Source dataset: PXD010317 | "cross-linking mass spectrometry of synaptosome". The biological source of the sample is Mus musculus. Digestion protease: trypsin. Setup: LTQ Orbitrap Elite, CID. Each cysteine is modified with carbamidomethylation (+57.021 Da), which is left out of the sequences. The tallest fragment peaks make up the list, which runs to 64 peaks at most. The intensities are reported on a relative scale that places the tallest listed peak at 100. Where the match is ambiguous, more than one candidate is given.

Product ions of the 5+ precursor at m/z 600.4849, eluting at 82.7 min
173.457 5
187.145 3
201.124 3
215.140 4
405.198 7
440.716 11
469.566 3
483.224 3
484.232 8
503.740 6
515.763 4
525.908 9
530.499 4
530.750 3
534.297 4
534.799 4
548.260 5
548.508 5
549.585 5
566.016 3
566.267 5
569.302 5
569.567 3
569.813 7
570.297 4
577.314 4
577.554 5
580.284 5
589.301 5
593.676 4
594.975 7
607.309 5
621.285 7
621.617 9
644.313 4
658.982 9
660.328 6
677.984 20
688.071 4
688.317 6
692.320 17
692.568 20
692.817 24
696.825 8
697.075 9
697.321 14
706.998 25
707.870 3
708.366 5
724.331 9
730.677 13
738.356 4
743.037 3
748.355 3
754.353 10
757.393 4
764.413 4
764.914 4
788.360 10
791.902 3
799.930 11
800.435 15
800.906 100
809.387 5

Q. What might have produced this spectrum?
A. TIGATYMAASGLNTAQCQEGGHPQEHLR (secure, 99%)

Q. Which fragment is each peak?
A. 187.145 a2; 215.140 b2; 483.224 y12 3+; 515.763 y9 2+; 525.908 y13 3+; 549.585 y14 3+; 580.284 y10 2+; 589.301 b6-H2O; 607.309 b6; 621.285 y16 3+; 621.617 y16 3+ M+1; 644.313 y11 2+; 658.982 y17 3+; 677.984 y18 3+; 706.998 y19 3+; 724.331 y12 2+; 730.677 y20 3+; 738.356 b7; 754.353 y21 3+; 788.360 y13 2+; 809.387 b8